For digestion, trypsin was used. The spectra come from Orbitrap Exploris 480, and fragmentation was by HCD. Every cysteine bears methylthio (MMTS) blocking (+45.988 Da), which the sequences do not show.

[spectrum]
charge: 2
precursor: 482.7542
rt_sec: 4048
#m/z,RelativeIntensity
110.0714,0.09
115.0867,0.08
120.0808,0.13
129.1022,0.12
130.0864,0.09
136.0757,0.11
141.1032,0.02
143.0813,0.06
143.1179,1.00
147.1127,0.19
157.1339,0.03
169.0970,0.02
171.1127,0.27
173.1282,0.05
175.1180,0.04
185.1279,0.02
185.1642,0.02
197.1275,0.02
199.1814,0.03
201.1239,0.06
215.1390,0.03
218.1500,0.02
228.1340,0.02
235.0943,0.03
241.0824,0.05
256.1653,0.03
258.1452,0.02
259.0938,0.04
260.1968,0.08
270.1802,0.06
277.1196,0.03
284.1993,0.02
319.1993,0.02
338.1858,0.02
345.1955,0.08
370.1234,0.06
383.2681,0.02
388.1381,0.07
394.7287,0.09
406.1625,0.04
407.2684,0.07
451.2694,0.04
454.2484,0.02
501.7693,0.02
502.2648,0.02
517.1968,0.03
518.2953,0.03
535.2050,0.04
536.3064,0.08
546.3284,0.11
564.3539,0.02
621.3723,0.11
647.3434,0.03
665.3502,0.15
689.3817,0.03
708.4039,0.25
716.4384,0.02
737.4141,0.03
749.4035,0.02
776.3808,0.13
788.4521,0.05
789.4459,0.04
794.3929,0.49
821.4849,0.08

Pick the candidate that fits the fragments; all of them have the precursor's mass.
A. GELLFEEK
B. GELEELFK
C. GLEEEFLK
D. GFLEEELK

It is C, GLEEEFLK. b and y ions matched to peaks: 3 for A, 5 for B, 7 for C and 3 for D.

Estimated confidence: almost certain
Fragment annotation: {"147.1127": "y1", "260.1968": "y2", "407.2684": "y3", "536.3064": "y4", "665.3502": "y5", "794.3929": "y6", "171.1127": "b2", "129.1022": "y1-H2O", "130.0864": "y1-NH3", "518.2953": "y4-H2O", "647.3434": "y5-H2O", "776.3808": "y6-H2O", "143.1179": "a2", "241.0824": "int. EE-H2O", "259.0938": "int. EE", "277.1196": "int. EF", "370.1234": "int. EEE-H2O", "388.1381": "int. EEE", "406.1625": "int. EEF", "535.2050": "int. EEEF", "120.0808": "immonium F"}